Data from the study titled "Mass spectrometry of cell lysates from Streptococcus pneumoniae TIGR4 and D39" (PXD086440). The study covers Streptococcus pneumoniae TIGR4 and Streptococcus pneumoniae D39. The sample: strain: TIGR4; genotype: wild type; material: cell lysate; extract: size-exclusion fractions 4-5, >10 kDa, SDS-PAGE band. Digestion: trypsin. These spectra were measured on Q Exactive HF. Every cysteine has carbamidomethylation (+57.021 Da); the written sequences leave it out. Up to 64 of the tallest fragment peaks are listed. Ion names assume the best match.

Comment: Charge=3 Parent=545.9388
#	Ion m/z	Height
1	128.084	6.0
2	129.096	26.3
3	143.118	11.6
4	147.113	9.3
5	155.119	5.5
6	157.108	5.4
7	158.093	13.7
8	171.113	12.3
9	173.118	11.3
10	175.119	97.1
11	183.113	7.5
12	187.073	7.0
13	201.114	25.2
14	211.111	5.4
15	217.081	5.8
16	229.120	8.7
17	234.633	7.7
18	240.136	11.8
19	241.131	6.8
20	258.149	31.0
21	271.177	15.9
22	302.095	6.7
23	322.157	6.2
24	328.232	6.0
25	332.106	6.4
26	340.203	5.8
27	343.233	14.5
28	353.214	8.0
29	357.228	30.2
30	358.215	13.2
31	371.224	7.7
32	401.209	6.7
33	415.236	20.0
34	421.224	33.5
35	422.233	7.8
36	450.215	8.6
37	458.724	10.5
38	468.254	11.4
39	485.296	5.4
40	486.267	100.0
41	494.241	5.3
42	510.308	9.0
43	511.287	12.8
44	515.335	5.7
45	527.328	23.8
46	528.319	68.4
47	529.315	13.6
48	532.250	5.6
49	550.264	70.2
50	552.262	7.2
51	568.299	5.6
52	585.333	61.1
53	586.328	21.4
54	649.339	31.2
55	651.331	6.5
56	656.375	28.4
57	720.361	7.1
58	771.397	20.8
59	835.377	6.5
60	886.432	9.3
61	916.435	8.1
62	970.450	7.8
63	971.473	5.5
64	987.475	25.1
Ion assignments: 175.119 y1, 322.157 y2, 421.224 y3, 211.111 y3²⁺, 550.264 y4, 649.339 y5, 720.361 y6, 328.232 b3, 585.333 b5, 401.209 b7²⁺, 916.435 b8, 458.724 b8²⁺, 987.475 b9, 494.241 b9²⁺, 157.108 y1-H2O, 158.093 y1-NH3, 486.267 y4-CH4SO, 532.250 y4-H2O, 656.375 y6-CH4SO, 771.397 y7-CH4SO, 886.432 y8-CH4SO, 568.299 b5-NH3, 450.215 b8-NH3²⁺, 970.450 b9-NH3, 302.095 int. DDA, 332.106 int. TDD
Leading candidate: KKAEQTDDAVEVM[Oxidation]R 99%
Mods: oxidation on M13
Calculated monoisotopic mass: 1634.7934 Da
Explained intensity: 54%
Bond coverage: 9 of 13
Observed mass: 1634.795 Da